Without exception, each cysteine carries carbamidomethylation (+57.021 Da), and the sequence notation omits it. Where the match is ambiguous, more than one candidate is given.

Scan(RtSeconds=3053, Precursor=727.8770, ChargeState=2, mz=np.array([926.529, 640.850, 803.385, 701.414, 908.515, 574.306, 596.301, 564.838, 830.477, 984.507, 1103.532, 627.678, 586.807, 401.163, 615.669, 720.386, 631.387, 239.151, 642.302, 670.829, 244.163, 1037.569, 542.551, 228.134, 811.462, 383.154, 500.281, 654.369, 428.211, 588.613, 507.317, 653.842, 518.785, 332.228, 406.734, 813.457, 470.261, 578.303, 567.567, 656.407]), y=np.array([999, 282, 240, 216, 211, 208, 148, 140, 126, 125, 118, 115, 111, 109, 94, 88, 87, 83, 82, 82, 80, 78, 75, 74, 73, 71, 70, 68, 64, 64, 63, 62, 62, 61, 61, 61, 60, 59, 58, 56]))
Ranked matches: {"[+42.0106]-AASEQPQAGELLAK": "60%"}
Precursor neutral mass: 1453.739 Da
Peak annotations: 926.529 -> y9; 701.414 -> y7; 908.515 -> y9-H2O; 596.301 -> int PQAGEL; 401.163 -> b4; 1037.569 -> y10-NH3; 811.462 -> y8-H2O; 383.154 -> b4-H2O; 518.785 -> y10-H2O(2+); 406.734 -> y8-NH3(2+)

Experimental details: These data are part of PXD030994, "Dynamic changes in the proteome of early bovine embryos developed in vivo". The biological material was derived from Bos taurus. Cleaved with trypsin. Mass spectrometer: timsTOF Pro.